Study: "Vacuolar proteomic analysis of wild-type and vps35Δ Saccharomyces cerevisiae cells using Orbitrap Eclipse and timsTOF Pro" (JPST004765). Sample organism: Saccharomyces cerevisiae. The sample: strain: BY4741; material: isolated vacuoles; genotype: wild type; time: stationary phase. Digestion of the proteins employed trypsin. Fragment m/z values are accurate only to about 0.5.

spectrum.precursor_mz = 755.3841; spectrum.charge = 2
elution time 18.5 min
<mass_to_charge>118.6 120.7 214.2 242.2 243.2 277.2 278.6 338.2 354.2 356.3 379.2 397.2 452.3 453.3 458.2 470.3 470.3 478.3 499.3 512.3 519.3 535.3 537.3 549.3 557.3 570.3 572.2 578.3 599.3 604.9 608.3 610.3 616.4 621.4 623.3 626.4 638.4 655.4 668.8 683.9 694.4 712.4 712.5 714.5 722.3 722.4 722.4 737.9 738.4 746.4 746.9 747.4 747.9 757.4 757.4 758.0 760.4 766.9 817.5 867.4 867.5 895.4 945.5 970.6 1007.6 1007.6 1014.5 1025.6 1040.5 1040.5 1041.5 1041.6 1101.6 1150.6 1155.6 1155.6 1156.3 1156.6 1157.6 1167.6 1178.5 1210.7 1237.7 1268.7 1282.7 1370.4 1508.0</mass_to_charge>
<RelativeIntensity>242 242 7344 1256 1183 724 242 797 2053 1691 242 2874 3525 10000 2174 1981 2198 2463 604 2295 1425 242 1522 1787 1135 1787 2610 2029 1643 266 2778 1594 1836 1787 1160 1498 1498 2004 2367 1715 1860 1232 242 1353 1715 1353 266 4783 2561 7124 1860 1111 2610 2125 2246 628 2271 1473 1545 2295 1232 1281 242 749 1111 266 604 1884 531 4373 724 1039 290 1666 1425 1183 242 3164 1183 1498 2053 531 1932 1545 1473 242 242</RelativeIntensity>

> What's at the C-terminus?
Residue: lysine (K).

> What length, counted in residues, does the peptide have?
13 residues.

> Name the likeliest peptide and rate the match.
QILDPATYAFENK
Match probability: 95%
Competing matches: -

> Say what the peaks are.
- y4, 537.3
- y5, 608.3
- y9, 1040.5
- y10, 1155.6
- y10 2+, 578.3
- y11, 1268.7
- b2, 242.2
- b4, 470.3
- b6, 638.4
- y4-H2O, 519.3
- b3-NH3, 338.2
- b4-H2O, 452.3
- b4-NH3, 453.3
- b5-H2O, 549.3
- b6-NH3, 621.4
- b7-NH3, 722.3
- a2, 214.2
- a9, 945.5
- prec-H2O 2+, 746.4
- y9 isotope, 1041.5

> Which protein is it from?
DnaJ-like chaperone JEM1 (JEM1, P40358), residues 278 to 290.

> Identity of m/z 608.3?
m/z 608.3 is due to y5, that is, the last 5 residues (AFENK), charge 1+.